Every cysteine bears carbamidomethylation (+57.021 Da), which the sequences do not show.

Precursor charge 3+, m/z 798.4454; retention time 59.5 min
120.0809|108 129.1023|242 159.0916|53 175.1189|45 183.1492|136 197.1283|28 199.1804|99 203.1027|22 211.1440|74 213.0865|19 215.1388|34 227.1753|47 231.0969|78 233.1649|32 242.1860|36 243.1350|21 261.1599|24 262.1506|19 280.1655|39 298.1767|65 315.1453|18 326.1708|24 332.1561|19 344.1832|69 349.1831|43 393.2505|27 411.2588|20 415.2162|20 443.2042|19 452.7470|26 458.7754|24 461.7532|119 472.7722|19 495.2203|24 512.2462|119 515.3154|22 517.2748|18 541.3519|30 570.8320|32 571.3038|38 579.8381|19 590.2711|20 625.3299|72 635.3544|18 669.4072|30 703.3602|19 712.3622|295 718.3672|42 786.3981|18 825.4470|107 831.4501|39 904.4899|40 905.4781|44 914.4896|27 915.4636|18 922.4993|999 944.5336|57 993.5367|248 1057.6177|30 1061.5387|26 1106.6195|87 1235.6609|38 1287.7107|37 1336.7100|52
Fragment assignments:
mz,ion
175.1189,y1 +R
262.1506,y2 +S
349.1831,y3 +S
512.2462,y4 +Y
625.3299,y5 +I
712.3622,y6 +S
825.4470,y7 +L
922.4993,y8 +P
461.7532,y8^2
993.5367,y9 +A
1106.6195,y10 +L
1235.6609,y11 +E
1336.7100,y12 +T
227.1753,b2 +LL
541.3519,b4 +KW
669.4072,b6 +GA
944.5336,b8 +QF
472.7722,b8^2
1057.6177,b9 +L
579.8381,b10^2 +T
1287.7107,b11 +E
332.1561,y3-17
495.2203,y4-17
904.4899,y8-18
905.4781,y8-17
452.7470,y8-18^2
570.8320,b10-18^2
635.3544,b11-18^2
199.1804,a2
183.1492,internal PL-28
197.1283,internal LT-18
203.1027,internal TE-28
211.1440,internal PL
213.0865,internal TE-18
215.1388,internal LT
231.0969,internal TE
233.1649,internal FL-28
242.1860,internal LK
243.1350,internal EL
261.1599,internal FL
280.1655,internal PLS-18
298.1767,internal PLS
315.1453,internal WGA
326.1708,internal LTE-18
344.1832,internal LTE
411.2588,internal PLSI
415.2162,internal TELA
443.2042,internal WGAQ
120.0809,imm(F)
159.0916,imm(W)
Best hit: LLKWGAQFLTELAPLSIYSSR (confidence 0.99)
Formula: C113H177N27O30
Mass error: -0.5 ppm
Share of listed intensity explained: 87%
Observed mass: 2392.314 Da

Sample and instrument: The sample: run type: standard. Precursor fragmentation: HCD. The sample consists of synthetic peptides.